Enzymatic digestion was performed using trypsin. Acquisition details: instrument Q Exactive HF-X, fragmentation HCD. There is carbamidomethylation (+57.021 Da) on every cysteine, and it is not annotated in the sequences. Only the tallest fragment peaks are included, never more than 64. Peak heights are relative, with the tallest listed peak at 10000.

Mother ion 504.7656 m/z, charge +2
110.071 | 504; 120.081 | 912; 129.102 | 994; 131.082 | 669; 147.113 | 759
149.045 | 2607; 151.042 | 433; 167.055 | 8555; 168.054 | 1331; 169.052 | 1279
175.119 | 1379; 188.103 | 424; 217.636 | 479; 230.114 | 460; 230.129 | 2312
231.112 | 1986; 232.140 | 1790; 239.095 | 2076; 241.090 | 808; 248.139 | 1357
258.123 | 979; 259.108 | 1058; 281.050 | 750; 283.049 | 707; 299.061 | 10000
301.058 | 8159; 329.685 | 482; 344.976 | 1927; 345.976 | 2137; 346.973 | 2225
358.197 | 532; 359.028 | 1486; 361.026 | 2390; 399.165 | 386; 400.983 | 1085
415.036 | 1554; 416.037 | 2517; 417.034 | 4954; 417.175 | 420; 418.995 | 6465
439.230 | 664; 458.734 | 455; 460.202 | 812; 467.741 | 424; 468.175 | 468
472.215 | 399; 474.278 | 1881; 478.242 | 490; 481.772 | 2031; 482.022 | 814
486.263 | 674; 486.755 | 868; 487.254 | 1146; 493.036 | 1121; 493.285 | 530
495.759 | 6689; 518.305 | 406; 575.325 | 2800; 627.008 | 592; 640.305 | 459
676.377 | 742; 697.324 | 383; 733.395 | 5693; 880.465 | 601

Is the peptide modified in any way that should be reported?
Yes, this peptide carries a diglycine remnant of ubiquitin on K6.

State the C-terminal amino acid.
Arginine, i.e. R.

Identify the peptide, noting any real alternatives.
  QFGTTK[+114.0429]GR (near certain)

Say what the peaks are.
m/z 175.119: y1
m/z 232.140: y2
m/z 474.278: y3
m/z 575.325: y4
m/z 676.377: y5
m/z 733.395: y6
m/z 880.465: y7
m/z 329.685: y5-H2O²⁺
m/z 358.197: y6-H2O²⁺
m/z 258.123: b2-H2O
m/z 259.108: b2-NH3
m/z 417.175: b4-NH3
m/z 248.139: a2
m/z 495.759: precursor-H2O²⁺
m/z 120.081: Imm-F